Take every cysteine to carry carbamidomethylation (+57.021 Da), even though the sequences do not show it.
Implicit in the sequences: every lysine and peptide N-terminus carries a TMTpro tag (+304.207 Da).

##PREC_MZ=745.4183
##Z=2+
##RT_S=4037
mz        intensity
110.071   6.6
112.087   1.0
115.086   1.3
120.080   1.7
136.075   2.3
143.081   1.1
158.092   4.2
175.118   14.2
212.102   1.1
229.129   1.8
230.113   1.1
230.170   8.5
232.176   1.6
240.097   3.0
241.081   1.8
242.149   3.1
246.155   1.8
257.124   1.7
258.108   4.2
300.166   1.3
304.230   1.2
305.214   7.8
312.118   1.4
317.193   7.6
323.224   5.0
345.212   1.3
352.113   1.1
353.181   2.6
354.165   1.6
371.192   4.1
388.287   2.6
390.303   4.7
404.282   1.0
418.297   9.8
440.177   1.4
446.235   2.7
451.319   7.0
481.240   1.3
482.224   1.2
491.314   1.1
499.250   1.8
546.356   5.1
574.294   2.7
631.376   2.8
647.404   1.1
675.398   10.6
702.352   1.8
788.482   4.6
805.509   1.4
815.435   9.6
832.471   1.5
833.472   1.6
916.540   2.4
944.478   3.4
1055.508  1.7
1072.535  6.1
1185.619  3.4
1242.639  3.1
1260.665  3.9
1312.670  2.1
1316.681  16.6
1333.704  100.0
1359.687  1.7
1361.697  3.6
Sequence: LQELQQEAAR
Match probability: 0.99
Other contenders: none
Modifications: only the fixed ones
Chemical formula: C57[13C]7H109N17[15N]2O21
Precursor error: -0.0 ppm
Share of listed intensity explained: 36%
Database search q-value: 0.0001
Neutral mass: 1488.822 Da
Order taken from the database: none
Peak identities: 112.087 [imm R-NH3] | 158.092 [y1-NH3] | 175.118 [y1] | 229.129 [y2-NH3] | 246.155 [y2] | 300.166 [y3-NH3] | 305.214 [tag ion] | 317.193 [y3] | 353.181 [internal QEL-H2O] | 371.192 [internal QEL] | 390.303 [a1] | 418.297 [b1] | 446.235 [y4] | 499.250 [internal QELQ] | 546.356 [b2] | 574.294 [y5] | 647.404 [a3] | 675.398 [b3] | 702.352 [y6] | 788.482 [b4] | 815.435 [y7] | 916.540 [b5] | 944.478 [y8] | 1055.508 [y9-NH3] | 1072.535 [y9]

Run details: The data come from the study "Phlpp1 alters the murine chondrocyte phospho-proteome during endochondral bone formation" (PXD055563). Organism(s): Mus musculus. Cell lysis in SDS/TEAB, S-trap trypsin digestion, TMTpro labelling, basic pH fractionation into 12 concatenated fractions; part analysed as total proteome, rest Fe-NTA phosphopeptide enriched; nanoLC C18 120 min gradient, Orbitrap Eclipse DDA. Protein cleavage by trypsin.